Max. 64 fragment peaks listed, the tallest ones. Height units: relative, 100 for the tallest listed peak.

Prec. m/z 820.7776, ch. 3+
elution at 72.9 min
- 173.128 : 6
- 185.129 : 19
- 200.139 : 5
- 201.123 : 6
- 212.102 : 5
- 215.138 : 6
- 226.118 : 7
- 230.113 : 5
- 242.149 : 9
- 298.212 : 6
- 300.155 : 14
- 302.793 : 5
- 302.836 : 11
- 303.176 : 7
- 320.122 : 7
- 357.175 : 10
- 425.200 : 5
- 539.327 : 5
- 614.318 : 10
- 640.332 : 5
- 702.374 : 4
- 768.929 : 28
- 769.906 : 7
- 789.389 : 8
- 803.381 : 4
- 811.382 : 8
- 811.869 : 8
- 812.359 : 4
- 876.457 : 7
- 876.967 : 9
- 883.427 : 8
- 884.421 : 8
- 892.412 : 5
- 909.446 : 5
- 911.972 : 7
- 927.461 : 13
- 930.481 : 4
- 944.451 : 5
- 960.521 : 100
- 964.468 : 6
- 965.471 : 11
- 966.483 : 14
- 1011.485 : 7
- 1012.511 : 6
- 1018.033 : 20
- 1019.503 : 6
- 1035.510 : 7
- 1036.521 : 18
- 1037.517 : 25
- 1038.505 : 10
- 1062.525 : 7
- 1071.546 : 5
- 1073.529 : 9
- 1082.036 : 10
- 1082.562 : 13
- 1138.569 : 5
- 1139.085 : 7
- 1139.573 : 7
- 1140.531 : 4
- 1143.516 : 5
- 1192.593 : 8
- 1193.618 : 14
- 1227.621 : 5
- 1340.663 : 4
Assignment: ALLQDPASQPVLPQPQMAFPRR [90%]
Chemical formula: C110H178N32O30S
Theoretical neutral mass: 2459.3107 Da
Error: +0.1 ppm
Backbone bonds with an ion: 7 of 21
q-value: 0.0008
Species: Mus musculus
Order not shown by the fragments: A1-L2, P6-A7, S8-Q9, P10-L12, P13-R22
Fragment ions:
ion	m/z
y10^2+	614.318
y13^2+	768.929
y15^2+	876.457
y17^2+	960.521
y18^2+	1018.033
b2	185.129
b3	298.212
y19-17^2+	1073.529
internal LQD	357.175

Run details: The sample derives from Mus musculus. Experimental condition: strain: NRAS-mutated mouse melanoma cells; material: cultured melanoma cells; medium: HAM F-12 with 10% fetal bovine serum; extract: anti-ARAF immunoprecipitation, on-bead tryptic digest. The enzyme used for digestion was trypsin. The instrument was Q Exactive HF-X, and the fragmentation method was HCD.